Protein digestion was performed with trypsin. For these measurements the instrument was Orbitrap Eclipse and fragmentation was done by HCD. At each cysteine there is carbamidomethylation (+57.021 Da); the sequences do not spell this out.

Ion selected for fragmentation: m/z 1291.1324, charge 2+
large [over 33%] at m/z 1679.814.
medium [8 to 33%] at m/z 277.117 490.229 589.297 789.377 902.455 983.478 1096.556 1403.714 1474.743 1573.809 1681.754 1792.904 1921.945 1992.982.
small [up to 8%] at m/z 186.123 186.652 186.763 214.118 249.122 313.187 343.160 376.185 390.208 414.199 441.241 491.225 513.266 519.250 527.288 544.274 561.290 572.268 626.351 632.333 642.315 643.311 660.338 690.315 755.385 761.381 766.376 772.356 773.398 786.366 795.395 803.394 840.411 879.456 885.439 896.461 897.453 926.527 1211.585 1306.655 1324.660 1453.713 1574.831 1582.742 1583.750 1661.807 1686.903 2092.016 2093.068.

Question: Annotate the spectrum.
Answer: VN-CO internal at 186.123, VN internal at 214.118, a2 at 249.122, b2 at 277.117, VNV internal at 313.187, EVN internal at 343.160, b3 at 376.185, y3 at 390.208, NVAE internal at 414.199, b4 at 490.229, y4 at 519.250, b5-NH3 at 572.268, b5 at 589.297, y5 at 632.333, b6-H2O at 642.315, b6-NH3 at 643.311, b6 at 660.338, a7 at 761.381, b7-NH3 at 772.356, b7 at 789.377, y6 at 795.395, y14^2 at 840.411, b8-NH3 at 885.439, y7 at 896.461, b8 at 902.455, y8 at 983.478, y9 at 1096.556, y10 at 1211.585, y11-H2O at 1306.655, y11 at 1324.660, y12 at 1453.713, y13 at 1582.742, y13+i at 1583.750, y14-H2O at 1661.807, y14 at 1679.814, y15 at 1792.904, y16 at 1921.945, y17 at 1992.982, y18 at 2092.016

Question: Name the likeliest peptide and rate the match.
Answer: FEVNVAELPEEIDISTYIEQSR
Est. probability: 0.99

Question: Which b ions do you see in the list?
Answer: b2, b3, b4, b5, b6, b7 and b8.

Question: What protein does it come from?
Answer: RNA helicase (H671_3g9859, A0A061IEQ4), residues 420 to 441 (not unique: other genes encoding it, 1).